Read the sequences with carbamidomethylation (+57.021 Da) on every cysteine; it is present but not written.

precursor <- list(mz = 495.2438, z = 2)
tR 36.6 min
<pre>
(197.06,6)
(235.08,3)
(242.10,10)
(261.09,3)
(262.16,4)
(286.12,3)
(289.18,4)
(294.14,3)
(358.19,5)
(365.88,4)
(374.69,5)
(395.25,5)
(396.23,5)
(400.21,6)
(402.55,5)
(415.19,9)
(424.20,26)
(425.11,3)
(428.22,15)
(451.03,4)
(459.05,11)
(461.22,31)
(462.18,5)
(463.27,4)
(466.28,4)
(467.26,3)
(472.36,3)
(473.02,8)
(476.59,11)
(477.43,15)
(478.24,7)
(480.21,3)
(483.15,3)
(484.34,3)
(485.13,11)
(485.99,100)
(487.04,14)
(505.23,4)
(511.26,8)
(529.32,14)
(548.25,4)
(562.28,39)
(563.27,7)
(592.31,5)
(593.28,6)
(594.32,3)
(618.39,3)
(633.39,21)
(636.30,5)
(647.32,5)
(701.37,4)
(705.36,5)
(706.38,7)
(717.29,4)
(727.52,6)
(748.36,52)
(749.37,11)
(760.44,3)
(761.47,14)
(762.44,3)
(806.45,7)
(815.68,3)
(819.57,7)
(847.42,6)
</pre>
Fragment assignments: y(2) (289.18), y(4) (461.22), y(5) (562.28), y(6) (748.36), y(7) (847.42), y(7)^2+ (424.20), b(3) (242.10), b(4) (428.22), b(5) (529.32), b(7) (701.37), y(7)-18^2+ (415.19), b(5)-18 (511.26), a(4) (400.21), p-18^2+ (485.99), y(4) iso1 (462.18), y(5) iso1 (563.27), y(6) iso1 (749.37)
Candidate sequences:
#1 AAVWTGDNR (confident, 99%)
Theoretical neutral mass: 988.4726 Da
Precursor mass error: +0.4 ppm
Protein match: Alpha-glucosidase (HNR31_001644, A0A7V9Z6L9)
Organism: Thermaerobacillus caldiproteolyticus
Specificity: one end was not made by the enzyme

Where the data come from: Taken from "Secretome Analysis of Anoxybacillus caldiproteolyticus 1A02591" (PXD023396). The sample was taken from Thermaerobacillus caldiproteolyticus. Sample conditions: strain: 1A02591; material: culture supernatant (secretome); medium: casein medium (0.3% casein, 0.2% yeast extract, artificial seawater, pH 7.5); time: 12 h growth at 55°C; extract: TCA/acetone precipitated proteins, trypsin digest; genome: JAEILW000000000. The enzyme used for digestion was trypsin. The mass spectrometer used was LTQ Orbitrap Elite, with CID as the fragmentation method. Fragments were measured at unit resolution, so match them within 0.5 m/z.